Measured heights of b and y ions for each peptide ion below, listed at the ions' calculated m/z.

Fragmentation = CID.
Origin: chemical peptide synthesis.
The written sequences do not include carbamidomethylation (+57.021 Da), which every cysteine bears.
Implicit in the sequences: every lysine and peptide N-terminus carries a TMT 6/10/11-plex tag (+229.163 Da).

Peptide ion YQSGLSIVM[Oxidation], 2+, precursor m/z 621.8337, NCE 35
BEGIN PEAKS
265.122  49 (y2)
378.206  9 (y3)
393.234  3 (b1)
465.238  31 (y4)
521.292  11 (b2)
578.322  9 (y5)
722.375  6 (y7)
778.430  31 (b5)
865.462  20 (b6)
978.546  100 (b7)
1077.614  97 (b8)
END PEAKS

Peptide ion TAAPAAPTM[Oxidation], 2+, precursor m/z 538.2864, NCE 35
BEGIN PEAKS
166.053  2 (y1)
267.101  1 (y2)
331.218  2 (b1)
364.154  79 (y3)
435.191  7 (y4)
473.292  7 (b3)
506.228  28 (y5)
603.281  6 (y6)
641.382  8 (b5)
712.419  100 (b6)
910.520  4 (b8)
END PEAKS

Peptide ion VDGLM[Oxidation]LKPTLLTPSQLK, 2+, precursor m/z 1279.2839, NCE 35
BEGIN PEAKS
376.276  9 (y1)
444.266  13 (b2)
489.360  9 (y2)
761.406  4 (b5)
801.503  52 (y5)
842.542  4 (y11++)
874.491  9 (b6)
902.551  26 (y6)
1015.635  17 (y7)
1035.108  4 (b15++)
1057.655  78 (y15++)
1091.650  9 (b16++)
1115.168  13 (y16++)
1128.719  13 (y8)
1229.767  13 (y9)
1231.748  70 (b7)
1326.819  100 (y10)
1328.801  4 (b8)
1542.933  4 (b10)
1656.017  22 (b11)
1684.077  13 (y11)
1757.065  26 (b12)
1797.161  4 (y12)
END PEAKS

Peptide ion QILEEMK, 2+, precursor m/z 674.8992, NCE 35
BEGIN PEAKS
358.229  62 (b1)
376.276  28 (y1)
471.313  59 (b2)
507.316  56 (y2)
584.397  42 (b3)
636.359  59 (y3)
713.440  58 (b4)
765.401  63 (y4)
842.482  58 (b5)
878.485  100 (y5)
973.523  24 (b6)
991.570  90 (y6)
END PEAKS

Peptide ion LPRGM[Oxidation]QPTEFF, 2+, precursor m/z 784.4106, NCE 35
BEGIN PEAKS
343.254  25 (b1)
596.408  62 (b3)
628.337  88 (b9++)
640.298  12 (y5)
701.871  100 (b10++)
928.524  12 (b6)
1225.567  38 (y10)
END PEAKS

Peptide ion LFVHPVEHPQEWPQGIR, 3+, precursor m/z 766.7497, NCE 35
BEGIN PEAKS
343.254  13 (b1)
345.224  13 (y3)
363.729  12 (b4++)
412.255  3 (b5++)
443.233  3 (y7++)
461.789  13 (b6++)
473.283  13 (y4)
490.323  21 (b2)
507.262  12 (y8++)
526.311  28 (b7++)
555.788  34 (y9++)
570.336  32 (y5)
589.391  41 (b3)
594.840  62 (b8++)
624.318  22 (y10++)
643.366  49 (b9++)
688.839  22 (y11++)
707.396  31 (b10++)
726.450  91 (b4)
738.373  75 (y12++)
756.415  22 (y6)
771.917  7 (b11++)
786.900  43 (y13++)
823.503  10 (b5)
855.429  24 (y14++)
864.957  19 (b12++)
885.458  19 (y7)
904.963  13 (y15++)
913.483  7 (b13++)
922.571  15 (b6)
977.512  13 (b14++)
978.497  21 (y16++)
1006.023  4 (b15++)
1013.516  26 (y8)
1051.614  29 (b7)
1062.565  19 (b16++)
1110.569  100 (y9)
1188.673  21 (b8)
1247.628  9 (y10)
1285.725  4 (b9)
1376.671  34 (y11)
END PEAKS

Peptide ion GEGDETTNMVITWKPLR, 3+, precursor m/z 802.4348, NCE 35
BEGIN PEAKS
287.192  2 (b1)
288.203  1 (y2)
371.760  3 (y4++)
385.256  15 (y3)
416.234  6 (b2)
464.800  7 (y5++)
473.256  31 (b3)
515.324  15 (y6++)
571.866  16 (y7++)
588.283  4 (b4)
621.400  7 (y8++)
686.920  100 (y9++)
717.325  9 (b5)
742.514  18 (y4)
794.466  32 (y11++)
818.373  2 (b6)
844.990  9 (y12++)
909.511  8 (y13++)
919.421  3 (b7)
928.593  27 (y5)
967.024  33 (y14++)
995.535  16 (y15++)
1011.024  19 (b14++)
1029.641  39 (y6)
1033.464  69 (b8)
1060.056  5 (y16++)
1116.093  27 (b16++)
1142.725  30 (y7)
1164.504  17 (b9)
1241.793  8 (y8)
1263.572  13 (b10)
1372.834  4 (y9)
1376.656  6 (b11)
1477.704  2 (b12)
1663.783  1 (b13)
END PEAKS

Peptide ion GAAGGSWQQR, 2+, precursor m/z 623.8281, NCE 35
BEGIN PEAKS
287.192  31 (b1)
303.178  14 (y2)
352.677  7 (y5++)
358.229  62 (b2)
381.188  7 (y6++)
409.699  7 (y7++)
429.266  52 (b3)
431.236  14 (y3)
445.217  5 (y8++)
480.736  10 (y9++)
486.287  57 (b4)
543.309  67 (b5)
617.315  19 (y4)
630.341  93 (b6)
704.347  14 (y5)
761.369  26 (y6)
816.420  100 (b7)
818.390  88 (y7)
889.427  88 (y8)
944.479  100 (b8)
960.465  36 (y9)
1072.537  79 (b9)
END PEAKS

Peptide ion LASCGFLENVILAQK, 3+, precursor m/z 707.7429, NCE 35
BEGIN PEAKS
343.254  7 (b1)
344.731  2 (y4++)
376.276  26 (y1)
401.273  3 (y5++)
414.291  1 (b2)
501.323  2 (b3)
504.334  32 (y2)
572.350  3 (y8++)
575.371  29 (y3)
628.892  3 (y9++)
661.354  100 (b4)
688.456  25 (y4)
718.376  12 (b5)
730.937  1 (y11++)
801.540  16 (y5)
810.953  21 (y12++)
854.469  1 (y13++)
865.444  6 (b6)
889.987  6 (y14++)
900.608  2 (y6)
978.528  3 (b7)
1107.571  2 (b8)
1221.614  1 (b9)
1320.682  3 (b10)
END PEAKS

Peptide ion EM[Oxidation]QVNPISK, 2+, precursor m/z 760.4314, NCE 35
BEGIN PEAKS
376.276  25 (y1)
463.308  50 (y2)
673.445  100 (y4)
733.375  25 (b4)
787.488  75 (y5)
847.418  50 (b5)
END PEAKS